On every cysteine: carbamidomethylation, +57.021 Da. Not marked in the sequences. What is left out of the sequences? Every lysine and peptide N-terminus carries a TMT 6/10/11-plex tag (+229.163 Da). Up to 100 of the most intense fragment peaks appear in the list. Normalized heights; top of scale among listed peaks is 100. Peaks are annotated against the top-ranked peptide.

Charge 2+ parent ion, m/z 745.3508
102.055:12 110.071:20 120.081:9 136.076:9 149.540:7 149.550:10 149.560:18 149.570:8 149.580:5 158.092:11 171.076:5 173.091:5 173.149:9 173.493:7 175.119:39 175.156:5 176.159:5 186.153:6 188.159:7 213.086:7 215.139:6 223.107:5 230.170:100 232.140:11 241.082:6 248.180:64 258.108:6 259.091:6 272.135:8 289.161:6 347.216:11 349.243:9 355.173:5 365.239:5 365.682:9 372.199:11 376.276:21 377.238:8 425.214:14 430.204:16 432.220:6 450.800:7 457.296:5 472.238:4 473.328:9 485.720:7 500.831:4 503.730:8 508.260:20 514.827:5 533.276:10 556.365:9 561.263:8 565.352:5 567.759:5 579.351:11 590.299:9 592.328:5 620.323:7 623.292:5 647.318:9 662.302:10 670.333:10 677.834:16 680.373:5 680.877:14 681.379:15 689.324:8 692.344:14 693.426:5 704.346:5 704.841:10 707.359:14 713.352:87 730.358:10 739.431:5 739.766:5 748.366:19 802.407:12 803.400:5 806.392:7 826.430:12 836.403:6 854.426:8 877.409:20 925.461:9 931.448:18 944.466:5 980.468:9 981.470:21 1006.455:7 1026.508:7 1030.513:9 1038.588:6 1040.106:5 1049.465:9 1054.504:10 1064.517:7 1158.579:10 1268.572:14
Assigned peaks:
102.055: imm(E)
120.081: imm(F)
158.092: y1-NH3
175.119: y1
230.170: intact tag
272.135: y2-NH3
289.161: y2
349.243: a1
372.199: y3-CH4SO
377.238: b1
592.328: a3
620.323: b3
707.359: b4
713.352: prec-CH4SO²⁺
826.430: a5
854.426: b5
925.461: b6
1026.508: a7
1049.465: y9-CH4SO
1054.504: b7
Peptide: FNESFAEM[Oxidation]NR (90%)
Mods: oxidation on M8 | Chemical formula: C61[13C]4H97N16[15N]O21S | Theoretical neutral mass: 1488.6870 Da | Share of listed intensity explained: 33% | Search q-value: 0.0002

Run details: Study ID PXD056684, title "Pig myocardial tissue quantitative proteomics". The sample material stems from Sus scrofa domesticus. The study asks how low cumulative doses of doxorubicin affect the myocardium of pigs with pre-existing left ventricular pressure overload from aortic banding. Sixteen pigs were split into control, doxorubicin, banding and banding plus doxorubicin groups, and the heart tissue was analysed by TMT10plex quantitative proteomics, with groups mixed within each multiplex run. The sample: strain: Large White; material: myocardial tissue. The proteins had been digested by trypsin. Instrument: Orbitrap Fusion; fragmentation: HCD.